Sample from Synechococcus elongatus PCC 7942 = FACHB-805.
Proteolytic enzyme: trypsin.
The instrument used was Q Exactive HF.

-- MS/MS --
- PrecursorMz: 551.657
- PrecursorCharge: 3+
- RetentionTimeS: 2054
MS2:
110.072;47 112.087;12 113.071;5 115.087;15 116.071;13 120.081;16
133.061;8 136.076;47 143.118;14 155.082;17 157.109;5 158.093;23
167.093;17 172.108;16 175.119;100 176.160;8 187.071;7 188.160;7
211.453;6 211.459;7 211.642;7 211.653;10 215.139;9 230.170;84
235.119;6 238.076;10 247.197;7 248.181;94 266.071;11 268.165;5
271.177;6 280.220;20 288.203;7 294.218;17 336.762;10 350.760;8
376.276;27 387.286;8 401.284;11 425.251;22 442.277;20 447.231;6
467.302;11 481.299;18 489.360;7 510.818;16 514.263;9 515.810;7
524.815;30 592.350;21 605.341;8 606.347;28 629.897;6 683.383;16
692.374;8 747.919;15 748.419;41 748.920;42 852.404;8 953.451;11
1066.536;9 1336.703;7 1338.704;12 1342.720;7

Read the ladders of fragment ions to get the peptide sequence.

The precursor appears at m/z 551.657 with charge 3+; its neutral mass is 1651.949 Da.

y ladder, read from the C-terminal end, beginning with water plus a proton (19.018):
y1 175.119: +156.101 = R
y2 288.203: +113.084 = L/I
y4 442.277: +154.074 = tentatively G + P, order unknown
y5 605.341: +163.064 = Y
y6 692.374: +87.033 = S
y7 852.404: +160.030 = C(+57.02)
y8 953.451: +101.047 = T
y9 1066.536: +113.085 = L/I
Gap from the last y ion to MH+: 586.42 = K(+229.16) with the terminal +229.16

These steps get as far as [TMT6plex]-K[TMT6plex]LTC[Carbamidomethyl]SY(154.074 Da)LR, leaving the gaps open. Each L may be isoleucine.

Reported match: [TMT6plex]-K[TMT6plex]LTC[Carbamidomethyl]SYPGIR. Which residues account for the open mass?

154.074 = PG (calculated 154.074)
Its calculated mass is 1651.949 Da, and the precursor gives 1651.949.

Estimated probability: 0.99
Assignments: 112.087 = imm R-NH3; 136.076 = imm Y; 157.109 = y1-H2O+; 158.093 = y1-NH3+; 175.119 = y1+; 230.170 = whole tag; 268.165 = internal PGI; 271.177 = y2-NH3+; 288.203 = y2+; 294.218 = b1++; 350.760 = b2++; 401.284 = b3++; 425.251 = y4-NH3+; 442.277 = y4+; 481.299 = b4++; 515.810 = b5-H2O++; 524.815 = b5++; 605.341 = y5+; 606.347 = b6++; 683.383 = b8++; 692.374 = y6+; 852.404 = y7+; 953.451 = y8+; 1066.536 = y9+